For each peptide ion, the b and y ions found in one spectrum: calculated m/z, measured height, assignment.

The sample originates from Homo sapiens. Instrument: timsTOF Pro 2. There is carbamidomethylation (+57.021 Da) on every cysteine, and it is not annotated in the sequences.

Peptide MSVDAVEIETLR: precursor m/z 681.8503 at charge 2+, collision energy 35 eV
219.080 | 31 = b2
318.148 | 50 = b3
389.251 | 30 = y3
433.175 | 31 = b4
504.212 | 28 = b5
518.293 | 36 = y4
603.281 | 12 = b6
631.377 | 51 = y5
732.323 | 26 = b7
760.420 | 50 = y6
845.407 | 26 = b8
859.488 | 45 = y7
930.525 | 16 = y8
1045.552 | 100 = y9
1144.621 | 21 = y10
1231.653 | 18 = y11

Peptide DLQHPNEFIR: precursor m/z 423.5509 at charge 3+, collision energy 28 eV
288.203 | 26 = y2
388.208 | 22 = y6^2
435.271 | 28 = y3
456.738 | 18 = y7^2
520.767 | 22 = y8^2
564.314 | 25 = y4
678.357 | 36 = y5
705.331 | 9 = b6
775.410 | 100 = y6
912.469 | 12 = y7

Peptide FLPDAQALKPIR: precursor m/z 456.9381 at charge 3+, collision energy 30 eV
288.203 | 34 = y2
385.256 | 87 = y3
448.787 | 55 = y8^2
506.301 | 46 = y9^2
513.351 | 11 = y4
554.827 | 100 = y10^2
626.435 | 67 = y5
672.335 | 19 = b6
697.472 | 74 = y6
825.531 | 47 = y7
896.568 | 33 = y8
1011.595 | 20 = y9
1108.647 | 22 = y10

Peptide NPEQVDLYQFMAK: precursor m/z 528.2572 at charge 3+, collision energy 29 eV
349.190 | 100 = y3
469.204 | 92 = b4
496.259 | 83 = y4
568.273 | 64 = b5
624.317 | 29 = y5
683.299 | 50 = b6
787.381 | 66 = y6

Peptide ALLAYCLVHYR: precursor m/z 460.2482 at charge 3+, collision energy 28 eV
338.182 | 52 = y2
424.216 | 97 = y6^2
475.241 | 62 = y3
505.747 | 56 = y7^2
541.266 | 98 = y8^2
574.310 | 100 = y4
597.808 | 100 = y9^2
687.394 | 50 = y5
692.344 | 69 = b6
805.428 | 33 = b7
847.424 | 47 = y6
1010.488 | 47 = y7
1081.525 | 31 = y8